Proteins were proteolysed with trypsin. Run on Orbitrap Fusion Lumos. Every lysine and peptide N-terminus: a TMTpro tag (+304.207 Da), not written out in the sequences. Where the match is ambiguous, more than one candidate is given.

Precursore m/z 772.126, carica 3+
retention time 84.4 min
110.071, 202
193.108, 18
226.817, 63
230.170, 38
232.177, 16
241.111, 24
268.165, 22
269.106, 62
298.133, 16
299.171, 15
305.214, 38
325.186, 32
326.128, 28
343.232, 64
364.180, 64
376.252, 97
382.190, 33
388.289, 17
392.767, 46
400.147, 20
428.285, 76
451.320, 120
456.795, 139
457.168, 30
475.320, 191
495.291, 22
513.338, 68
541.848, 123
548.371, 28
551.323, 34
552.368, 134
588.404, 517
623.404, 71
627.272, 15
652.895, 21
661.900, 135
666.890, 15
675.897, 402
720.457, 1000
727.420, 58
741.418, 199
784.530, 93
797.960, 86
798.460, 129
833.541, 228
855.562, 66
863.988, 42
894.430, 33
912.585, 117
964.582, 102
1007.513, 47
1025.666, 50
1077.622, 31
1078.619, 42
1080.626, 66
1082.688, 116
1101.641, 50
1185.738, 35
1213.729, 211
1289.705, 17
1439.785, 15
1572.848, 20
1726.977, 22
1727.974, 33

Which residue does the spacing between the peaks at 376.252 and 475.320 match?
A gap of 99.068 fits valine (V), residue mass 99.068.

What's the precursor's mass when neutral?
2313.356 Da, obtained as 3 × (m/z − 1.00728).

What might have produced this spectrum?
1) AVIPVAGLGMHMLPATK (confidence 0.99)

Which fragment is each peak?
110.07 (immonium H); 241.11 (int MH-CO); 268.17 (int PVA); 269.11 (int MH); 299.17 (int AGLG); 305.21 (cleaved tag); 325.19 (int PVAG); 326.13 (int GMH); 376.25 (b1); 382.19 (int HML); 400.15 (int MHM); 451.32 (y1); 457.17 (int GMHM); 475.32 (b2); 495.29 (int PVAGLG); 551.32 (y7++); 552.37 (y2); 588.40 (b3); 623.40 (y3); 666.89 (b11-H2O++); 675.90 (b11++); 720.46 (y4); 741.42 (b12++); 784.53 (b5); 797.96 (b13++); 798.46 (b13++ isotope); 833.54 (y5); 855.56 (b6); 863.99 (y14++); 912.59 (b7); 964.58 (y6); 1025.67 (b8); 1082.69 (b9); 1101.64 (y7); 1185.74 (a10); 1213.73 (b10); 1289.71 (y9); 1726.98 (y14); 1727.97 (y14 isotope)

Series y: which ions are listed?
y1, y2, y3, y4, y5, y6, y7, y9 and y14.

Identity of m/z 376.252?
The signal at m/z 376.252 corresponds to b1, namely the first residue (A), charge 1+.

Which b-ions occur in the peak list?
b1, b2, b3, b5, b6, b7, b8, b9, b10, b11, b12 and b13.